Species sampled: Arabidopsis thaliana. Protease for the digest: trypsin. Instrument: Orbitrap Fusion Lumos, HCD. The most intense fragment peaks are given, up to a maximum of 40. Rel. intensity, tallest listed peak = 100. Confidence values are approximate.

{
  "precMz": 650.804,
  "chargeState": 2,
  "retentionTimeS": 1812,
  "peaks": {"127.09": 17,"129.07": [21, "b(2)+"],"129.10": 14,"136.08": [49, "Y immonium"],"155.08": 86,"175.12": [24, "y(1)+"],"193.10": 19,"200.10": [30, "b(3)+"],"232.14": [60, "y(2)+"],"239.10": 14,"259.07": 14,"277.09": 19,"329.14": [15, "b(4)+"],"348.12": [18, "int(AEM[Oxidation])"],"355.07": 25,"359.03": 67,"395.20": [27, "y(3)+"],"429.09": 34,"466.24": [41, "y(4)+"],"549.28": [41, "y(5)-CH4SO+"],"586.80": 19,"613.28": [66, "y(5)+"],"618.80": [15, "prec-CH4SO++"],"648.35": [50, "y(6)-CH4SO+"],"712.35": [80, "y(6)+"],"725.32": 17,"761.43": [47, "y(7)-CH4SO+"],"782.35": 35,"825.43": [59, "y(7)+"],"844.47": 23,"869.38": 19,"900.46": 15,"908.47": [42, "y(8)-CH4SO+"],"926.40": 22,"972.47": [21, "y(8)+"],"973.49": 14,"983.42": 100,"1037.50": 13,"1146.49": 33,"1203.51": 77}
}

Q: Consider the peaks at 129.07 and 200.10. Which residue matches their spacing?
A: Difference 71.03, in line with alanine (A) (residue mass 71.04).

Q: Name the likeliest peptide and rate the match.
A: AGAEM[Oxidation]LVM[Oxidation]AYGR, 0.99

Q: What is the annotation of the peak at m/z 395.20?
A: Identity of m/z 395.20: y(3)+ - the last 3 residues (YGR), charge 1+.

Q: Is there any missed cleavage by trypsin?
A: Missed cleavages: none.

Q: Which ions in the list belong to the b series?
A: b2, b3 and b4.